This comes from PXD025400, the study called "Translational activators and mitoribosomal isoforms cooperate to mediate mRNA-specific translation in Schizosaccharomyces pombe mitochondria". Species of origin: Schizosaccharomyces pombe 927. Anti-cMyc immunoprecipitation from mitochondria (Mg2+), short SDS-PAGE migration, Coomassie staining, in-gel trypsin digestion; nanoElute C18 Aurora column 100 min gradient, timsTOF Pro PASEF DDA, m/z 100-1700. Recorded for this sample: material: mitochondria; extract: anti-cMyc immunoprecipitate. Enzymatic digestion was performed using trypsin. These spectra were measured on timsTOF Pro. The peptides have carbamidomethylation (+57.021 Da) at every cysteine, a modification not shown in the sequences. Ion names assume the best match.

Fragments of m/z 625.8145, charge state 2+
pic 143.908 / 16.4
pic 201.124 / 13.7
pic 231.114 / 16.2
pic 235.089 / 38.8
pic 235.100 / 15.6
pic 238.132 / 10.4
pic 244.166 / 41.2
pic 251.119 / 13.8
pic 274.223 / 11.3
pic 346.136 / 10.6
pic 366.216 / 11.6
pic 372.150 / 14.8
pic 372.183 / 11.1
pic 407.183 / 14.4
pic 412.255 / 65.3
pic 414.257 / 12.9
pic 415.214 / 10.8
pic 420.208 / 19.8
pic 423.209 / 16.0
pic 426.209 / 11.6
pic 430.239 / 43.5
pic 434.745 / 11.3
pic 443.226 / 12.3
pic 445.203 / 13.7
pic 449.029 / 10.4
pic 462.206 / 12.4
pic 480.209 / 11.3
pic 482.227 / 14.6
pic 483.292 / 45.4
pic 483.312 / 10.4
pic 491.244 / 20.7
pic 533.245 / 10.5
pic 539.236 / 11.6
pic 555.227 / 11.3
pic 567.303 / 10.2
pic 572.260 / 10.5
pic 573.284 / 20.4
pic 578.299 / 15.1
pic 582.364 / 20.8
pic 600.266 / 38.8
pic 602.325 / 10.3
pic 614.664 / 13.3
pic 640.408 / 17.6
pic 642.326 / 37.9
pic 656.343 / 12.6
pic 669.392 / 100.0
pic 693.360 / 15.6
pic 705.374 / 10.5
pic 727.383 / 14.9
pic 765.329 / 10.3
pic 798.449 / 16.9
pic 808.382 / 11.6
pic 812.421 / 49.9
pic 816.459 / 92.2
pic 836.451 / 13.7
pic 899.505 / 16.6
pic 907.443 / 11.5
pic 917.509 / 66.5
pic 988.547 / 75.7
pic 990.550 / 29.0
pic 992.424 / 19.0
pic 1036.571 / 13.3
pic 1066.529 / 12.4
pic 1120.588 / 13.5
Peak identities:
244.166  y2 +PK
412.255  y4 +PA
483.292  y5 +A
582.364  y6 +V
669.392  y7 +S
816.459  y8 +F
917.509  y9 +T
988.547  y10 +A
798.449  y8-H2O
899.505  y9-H2O
Peptide matches:
1. MMATFSVAPAPK 0.99
Chemical formula: C56H91N13O15S2; Calculated monoisotopic mass: 1249.6199 Da; Error: -4.4 ppm; Bonds covered: 8 of 11; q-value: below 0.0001; Protein's organism: Schizosaccharomyces pombe; Measured neutral mass: 1249.614 Da